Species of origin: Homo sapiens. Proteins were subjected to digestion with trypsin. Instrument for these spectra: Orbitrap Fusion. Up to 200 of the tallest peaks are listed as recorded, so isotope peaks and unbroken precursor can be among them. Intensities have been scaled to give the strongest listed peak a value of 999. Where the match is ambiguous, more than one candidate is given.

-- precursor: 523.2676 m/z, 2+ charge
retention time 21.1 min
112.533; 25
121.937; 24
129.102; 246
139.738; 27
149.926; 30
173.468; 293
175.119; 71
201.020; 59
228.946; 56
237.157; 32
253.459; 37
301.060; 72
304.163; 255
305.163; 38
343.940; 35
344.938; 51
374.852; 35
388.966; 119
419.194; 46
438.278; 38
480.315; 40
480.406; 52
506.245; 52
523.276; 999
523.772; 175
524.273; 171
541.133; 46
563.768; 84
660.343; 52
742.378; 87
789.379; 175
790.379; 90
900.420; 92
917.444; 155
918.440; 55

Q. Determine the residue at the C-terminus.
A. Arginine, symbol R.

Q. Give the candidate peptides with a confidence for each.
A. KQELQDER (prob. 0.99)

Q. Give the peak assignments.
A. 175.119 y1, 304.163 y2, 419.194 y3, 660.343 y5, 789.379 y6, 917.444 y7, 742.378 b6, 900.420 y7-NH3, 790.379 y6 isotope, 918.440 y7 isotope